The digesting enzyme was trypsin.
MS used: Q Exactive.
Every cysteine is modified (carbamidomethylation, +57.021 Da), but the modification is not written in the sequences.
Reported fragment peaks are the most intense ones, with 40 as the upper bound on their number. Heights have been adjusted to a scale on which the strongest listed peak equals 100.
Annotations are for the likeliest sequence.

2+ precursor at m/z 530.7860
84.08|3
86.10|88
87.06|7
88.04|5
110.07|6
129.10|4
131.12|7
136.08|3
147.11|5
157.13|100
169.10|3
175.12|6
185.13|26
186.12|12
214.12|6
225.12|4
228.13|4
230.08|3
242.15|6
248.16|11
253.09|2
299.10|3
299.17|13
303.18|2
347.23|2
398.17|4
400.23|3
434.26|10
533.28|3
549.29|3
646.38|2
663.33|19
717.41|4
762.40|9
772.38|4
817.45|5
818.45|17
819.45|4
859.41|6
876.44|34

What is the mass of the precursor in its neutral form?
1059.557 Da, found by subtracting 1.00728 from the m/z and multiplying the difference by 2.

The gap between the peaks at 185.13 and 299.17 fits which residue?
A residue mass of 114.04, that of asparagine (N), matches the observed gap of 114.04.

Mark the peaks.
y1	147.11
y2	248.16
y3	347.23
y4	434.26
y5	549.29
y6	663.33
y7	762.40
y8	876.44
b2	185.13
b3	299.17
y1-H2O	129.10
y8-NH3	859.41
a2	157.13
internal-NV-CO	186.12
internal-NV	214.12
internal-IN	228.13
internal-ND	230.08
imm(K-NH3)	84.08
imm(L/I)	86.10
imm(N)	87.06
imm(D)	88.04

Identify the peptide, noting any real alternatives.
AINVNDSVTK
Match confidence: very strong, 99%